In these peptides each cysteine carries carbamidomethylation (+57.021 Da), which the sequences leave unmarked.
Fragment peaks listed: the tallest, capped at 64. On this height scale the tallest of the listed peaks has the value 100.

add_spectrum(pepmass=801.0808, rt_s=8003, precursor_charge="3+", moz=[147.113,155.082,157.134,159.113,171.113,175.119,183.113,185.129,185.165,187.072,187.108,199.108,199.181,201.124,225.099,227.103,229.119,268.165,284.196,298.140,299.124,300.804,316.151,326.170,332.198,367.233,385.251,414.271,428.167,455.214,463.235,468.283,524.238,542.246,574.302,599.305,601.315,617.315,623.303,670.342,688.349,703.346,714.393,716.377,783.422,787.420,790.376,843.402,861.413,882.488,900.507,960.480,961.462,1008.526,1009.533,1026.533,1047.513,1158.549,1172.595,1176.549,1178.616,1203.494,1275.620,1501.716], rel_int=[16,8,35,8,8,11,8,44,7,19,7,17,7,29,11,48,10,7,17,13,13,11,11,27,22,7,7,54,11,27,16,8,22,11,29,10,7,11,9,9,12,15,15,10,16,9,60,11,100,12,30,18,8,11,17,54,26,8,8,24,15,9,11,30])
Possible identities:
1) AIVTTDSLVPEVESVASECPGLK	very strong, 99%
Mods: only the fixed ones; Molecular formula: C103H173N25O38S; Backbone bonds with an ion: 16 of 22; Precursor neutral mass: 2400.221 Da; Residues whose order the peaks leave open: A1-I2, T4-D6, L8-V9, P10-E11, G21-L22
Fragment annotation:
y8+ 861.413
y7+ 790.376
y4+ 414.271
int PE 227.103
b2+ 185.129
a2+ 157.134
b9+ 900.507
y14+ 1501.716
int VT 201.124
y5+ 574.302
int VPE 326.170
int PEVE 455.214
y10+ 1047.513
y11+ 1176.549
y9+ 960.480
int PE-CO 199.108
b3+ 284.196
b8-H2O+ 783.422
y1+ 147.113
y6+ 703.346
int DSL-H2O 298.140
b9-H2O+ 882.488
b7+ 688.349
int PEVES 542.246
y12+ 1275.620
int DSL 316.151
y8-H2O+ 843.402
int EV 229.119
b7-H2O+ 670.342
int VA 171.113
y3++ 159.113
int VT-H2O 183.113
y11-H2O+ 1158.549
int PG 155.082
b5-H2O+ 468.283
b6+ 601.315
b4-H2O+ 367.233
int SV 187.108
int PGL 268.165

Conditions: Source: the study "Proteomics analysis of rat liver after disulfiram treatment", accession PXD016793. The sample material stems from Rattus norvegicus. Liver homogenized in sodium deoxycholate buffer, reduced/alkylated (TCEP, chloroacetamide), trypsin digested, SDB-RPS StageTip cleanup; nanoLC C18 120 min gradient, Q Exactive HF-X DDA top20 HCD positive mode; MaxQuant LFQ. Experimental condition: strain: Sprague-Dawley; material: liver; treatment: disulfiram; dose: 100 mg/kg body weight; medium: standard diet; time: 12 weeks. The proteins were cleaved with trypsin. The peptide ions were fragmented by HCD.